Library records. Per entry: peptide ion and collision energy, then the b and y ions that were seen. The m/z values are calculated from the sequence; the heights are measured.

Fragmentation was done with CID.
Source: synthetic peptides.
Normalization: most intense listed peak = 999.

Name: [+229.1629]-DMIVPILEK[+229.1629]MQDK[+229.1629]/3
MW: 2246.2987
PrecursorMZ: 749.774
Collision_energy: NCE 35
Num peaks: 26
345.197 204 b(1)
376.276 537 y(1)
476.238 193 b(2)
491.303 118 y(2)
554.333 269 y(5)++
589.322 344 b(3)
618.855 97 y(6)++
619.361 247 y(3)
675.397 75 y(7)++
688.390 473 b(4)
731.939 440 y(8)++
780.465 730 y(9)++
785.443 11 b(5)
814.980 75 b(10)++
829.999 269 y(10)++
879.009 129 b(11)++
886.541 183 y(11)++
898.527 54 b(6)
936.522 999 b(12)++
952.062 322 y(12)++
1011.611 161 b(7)
1107.660 54 y(5)
1140.654 64 b(8)
1236.702 11 y(6)
1349.786 21 y(7)
1559.923 21 y(9)

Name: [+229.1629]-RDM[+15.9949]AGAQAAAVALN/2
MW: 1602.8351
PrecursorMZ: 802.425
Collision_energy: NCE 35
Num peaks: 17
488.248 38 b(7)++
501.298 113 b(2)
523.766 38 b(8)++
559.285 170 b(9)++
594.803 490 b(10)++
644.337 659 b(11)++
648.334 302 b(3)
679.856 999 b(12)++
719.371 19 b(4)
736.398 773 b(13)++
847.429 19 b(6)
975.488 38 b(7)
1046.525 38 b(8)
1117.562 57 b(9)
1188.599 57 b(10)
1287.668 38 b(11)
1358.705 19 b(12)

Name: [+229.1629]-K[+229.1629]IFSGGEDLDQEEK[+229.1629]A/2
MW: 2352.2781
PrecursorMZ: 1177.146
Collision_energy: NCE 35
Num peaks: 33
447.313 140 y(2)
576.355 150 y(3)
587.428 280 b(1)
588.801 60 y(8)++
646.866 20 b(8)++
700.512 120 b(2)
705.398 80 y(4)
760.922 40 b(10)++
824.951 20 b(11)++
833.457 639 y(5)
847.581 170 b(3)
883.936 10 y(14)++
889.472 30 b(12)++
934.613 120 b(4)
948.484 70 y(6)
953.994 40 b(13)++
991.634 60 b(5)
1048.656 50 b(6)
1061.568 669 y(7)
1132.623 779 b(14)++
1177.698 10 b(7)
1292.725 849 b(8)
1305.637 30 y(9)
1362.659 60 y(10)
1405.809 70 b(9)
1419.680 160 y(11)
1506.712 190 y(12)
1520.836 999 b(10)
1648.895 40 b(11)
1653.781 180 y(13)
1766.865 150 y(14)
1777.937 120 b(12)
1906.980 110 b(13)

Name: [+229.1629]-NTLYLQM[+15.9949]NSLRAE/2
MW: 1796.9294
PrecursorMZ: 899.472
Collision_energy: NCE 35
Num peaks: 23
344.213 241 b(1)
375.199 103 y(3)
445.261 413 b(2)
488.283 103 y(4)
558.345 655 b(3)
575.315 310 y(5)
689.358 207 y(6)
721.408 723 b(4)
790.427 999 b(11)++
825.945 827 b(12)++
834.492 999 b(5)
836.393 207 y(7)
962.551 586 b(6)
964.452 207 y(8)
1077.536 310 y(9)
1109.586 138 b(7)
1223.629 138 b(8)
1240.599 448 y(10)
1310.661 34 b(9)
1353.683 172 y(11)
1423.745 69 b(10)
1454.731 172 y(12)
1579.846 172 b(11)

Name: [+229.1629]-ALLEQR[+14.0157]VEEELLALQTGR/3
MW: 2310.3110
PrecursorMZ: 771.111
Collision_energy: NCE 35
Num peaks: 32
301.207 60 b(1)
333.188 20 y(3)
414.291 100 b(2)
461.247 40 y(4)
477.800 40 b(6)++
500.793 10 y(9)++
527.375 190 b(3)
574.331 90 y(5)
591.856 100 b(8)++
629.836 20 y(11)++
645.368 140 y(6)
656.418 729 b(4)
720.898 170 b(10)++
758.452 120 y(7)
764.428 20 y(13)++
777.440 220 b(11)++
784.477 70 b(5)
828.457 999 y(14)++
833.982 280 b(12)++
869.501 410 b(13)++
871.536 170 y(8)
892.979 40 y(15)++
926.043 70 b(14)++
949.521 110 y(16)++
990.072 60 b(15)++
1000.579 140 y(9)
1006.063 160 y(17)++
1040.596 10 b(16)++
1069.107 40 b(17)++
1129.621 120 y(10)
1258.664 60 y(11)
1357.732 50 y(12)

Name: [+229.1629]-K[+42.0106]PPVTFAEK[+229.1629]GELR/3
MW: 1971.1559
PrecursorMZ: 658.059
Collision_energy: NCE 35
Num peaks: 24
288.203 170 y(2)
397.752 30 b(5)++
400.276 310 b(1)
416.266 90 y(5)++
417.246 10 y(3)
474.267 20 y(4)
480.787 10 y(6)++
497.328 10 b(2)
516.306 20 y(7)++
589.840 20 y(8)++
640.364 50 y(9)++
693.450 20 b(4)
738.425 90 y(11)++
749.955 60 b(9)++
778.466 90 b(10)++
786.951 999 y(12)++
794.497 20 b(5)
831.525 20 y(5)
842.987 519 b(11)++
899.529 120 b(12)++
960.568 10 y(6)
1031.605 10 y(7)
1141.646 20 b(8)
1279.721 10 y(9)

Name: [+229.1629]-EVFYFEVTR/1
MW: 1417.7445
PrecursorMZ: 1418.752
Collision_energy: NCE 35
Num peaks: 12
458.281 120 b(2)
504.278 10 y(4)
605.350 310 b(3)
651.346 30 y(5)
768.413 470 b(4)
814.409 50 y(6)
915.481 420 b(5)
961.478 70 y(7)
1044.524 999 b(6)
1060.546 749 y(8)
1143.592 639 b(7)
1244.640 430 b(8)

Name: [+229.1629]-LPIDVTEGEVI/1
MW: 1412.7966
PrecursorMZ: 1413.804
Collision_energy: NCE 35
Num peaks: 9
553.391 50 b(3)
668.418 519 b(4)
767.486 210 b(5)
868.534 110 b(6)
997.577 330 b(7)
1054.598 140 b(8)
1071.557 130 y(10)
1183.641 889 b(9)
1282.709 999 b(10)

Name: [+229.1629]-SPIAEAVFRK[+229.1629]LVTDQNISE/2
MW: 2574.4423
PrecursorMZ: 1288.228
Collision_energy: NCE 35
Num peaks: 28
527.339 10 b(3)
598.376 20 b(4)
727.419 50 b(5)
779.479 20 b(10)++
798.456 30 b(6)
836.022 120 b(11)++
885.556 130 b(12)++
897.524 30 b(7)
925.023 10 y(14)++
936.080 60 b(13)++
993.593 999 b(14)++
1025.062 10 y(16)++
1044.593 30 b(8)
1057.622 70 b(15)++
1114.644 380 b(16)++
1130.131 80 y(18)++
1171.186 160 b(17)++
1200.694 50 b(9)
1214.702 60 b(18)++
1375.763 10 y(10)
1531.864 20 y(11)
1557.952 20 b(10)
1671.036 40 b(11)
1678.932 10 y(12)
1770.104 40 b(12)
1778.001 10 y(13)
1849.038 20 y(14)
1986.179 20 b(14)

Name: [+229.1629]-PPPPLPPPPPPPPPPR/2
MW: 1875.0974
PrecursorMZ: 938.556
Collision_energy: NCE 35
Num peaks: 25
327.223 20 b(1)
424.276 30 b(2)
427.748 10 y(8)++
466.277 20 y(4)
476.274 60 y(9)++
524.801 30 y(10)++
563.330 50 y(5)
573.327 110 y(11)++
629.869 10 y(12)++
660.383 70 y(6)
678.395 10 y(13)++
726.922 330 y(14)++
731.465 709 b(5)
757.436 100 y(7)
775.448 220 y(15)++
828.518 60 b(6)
854.488 90 y(8)
951.541 200 y(9)
1048.594 180 y(10)
1145.647 999 y(11)
1258.731 30 y(12)
1355.783 120 y(13)
1452.836 180 y(14)
1549.889 330 y(15)
1701.993 20 b(15)

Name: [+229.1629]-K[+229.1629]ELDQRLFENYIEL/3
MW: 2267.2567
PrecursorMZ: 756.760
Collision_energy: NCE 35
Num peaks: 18
358.739 33 b(2)++
415.281 33 b(3)++
472.794 475 b(4)++
536.824 33 b(5)++
587.428 16 b(1)
598.819 49 y(9)++
614.874 33 b(6)++
651.335 16 y(5)
716.471 16 b(2)
720.362 16 y(11)++
744.951 33 b(8)++
809.472 115 b(9)++
866.493 344 b(10)++
944.582 131 b(4)
948.025 999 b(11)++
1004.567 983 b(12)++
1069.088 328 b(13)++
1324.690 98 y(10)

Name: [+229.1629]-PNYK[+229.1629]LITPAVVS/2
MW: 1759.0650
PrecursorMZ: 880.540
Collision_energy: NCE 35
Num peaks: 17
441.266 10 b(2)
472.277 50 y(5)
573.324 30 y(6)
594.381 290 b(6)++
604.329 10 b(3)
644.905 579 b(7)++
686.408 10 y(7)
693.431 20 b(8)++
728.950 739 b(9)++
778.484 959 b(10)++
799.492 100 y(8)
828.018 999 b(11)++
961.587 30 b(4)
1074.671 50 b(5)
1156.750 20 y(9)
1187.755 140 b(6)
1288.803 180 b(7)